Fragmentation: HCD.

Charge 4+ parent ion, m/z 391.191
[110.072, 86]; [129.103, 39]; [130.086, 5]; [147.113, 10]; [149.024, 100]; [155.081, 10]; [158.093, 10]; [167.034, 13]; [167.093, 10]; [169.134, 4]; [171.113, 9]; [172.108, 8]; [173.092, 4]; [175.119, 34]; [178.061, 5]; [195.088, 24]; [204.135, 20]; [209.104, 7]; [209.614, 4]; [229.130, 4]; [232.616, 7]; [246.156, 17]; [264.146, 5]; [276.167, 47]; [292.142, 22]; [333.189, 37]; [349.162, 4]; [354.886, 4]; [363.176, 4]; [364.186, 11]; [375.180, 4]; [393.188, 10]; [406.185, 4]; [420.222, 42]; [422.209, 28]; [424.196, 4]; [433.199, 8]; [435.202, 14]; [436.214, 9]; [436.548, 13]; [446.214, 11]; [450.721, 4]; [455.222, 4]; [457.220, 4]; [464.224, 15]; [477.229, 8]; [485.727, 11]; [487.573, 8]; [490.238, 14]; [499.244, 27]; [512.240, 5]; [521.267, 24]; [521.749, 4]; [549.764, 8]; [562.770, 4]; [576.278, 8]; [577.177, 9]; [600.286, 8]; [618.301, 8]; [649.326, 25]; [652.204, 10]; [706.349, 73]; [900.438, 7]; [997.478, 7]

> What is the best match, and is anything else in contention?
TPGHATPGHGGATSSAR
Match confidence: 99%

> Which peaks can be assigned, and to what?
* 175.119 = y1
* 246.156 = y2
* 333.189 = y3
* 420.222 = y4
* 521.267 = y5
* 649.326 = y7
* 706.349 = y8
* 422.209 = y9(2+)
* 900.438 = y10
* 450.721 = y10(2+)
* 997.478 = y11
* 499.244 = y11(2+)
* 549.764 = y12(2+)
* 436.214 = y14(3+)
* 455.222 = y15(3+)
* 487.573 = y16(3+)
* 393.188 = b4
* 464.224 = b5
* 232.616 = b5(2+)
* 457.220 = b10(2+)
* 485.727 = b11(2+)
* 158.093 = y1-NH3
* 229.130 = y2-NH3
* 490.238 = y11-H2O(2+)
* 576.278 = y13-H2O(2+)
* 375.180 = b4-H2O
* 446.214 = b5-H2O
* 512.240 = b12-H2O(2+)
* 562.770 = b13-H2O(2+)
* 171.113 = a2
* 155.081 = int(PG)
* 167.093 = int(GH-CO)
* 173.092 = int(AT)
* 195.088 = int(GH)
* 209.104 = int(HA)
* 292.142 = int(PGH)
* 349.162 = int(PGHG)
* 363.176 = int(PGHA)
* 406.185 = int(PGHGG)
* 110.072 = Imm-H
* 436.548 = y14(3+) isotope

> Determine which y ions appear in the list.
y1, y2, y3, y4, y5, y7, y8, y9, y10, y11, y12, y14, y15 and y16.

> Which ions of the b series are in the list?
b4, b5, b10 and b11.

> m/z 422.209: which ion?
The signal at m/z 422.209 is annotated y9(2+): the last 9 residues (HGGATSSAR), charge 2+.

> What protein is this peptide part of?
Splicing factor 3B subunit 1 (SF3B1, O75533), residues 273 to 289.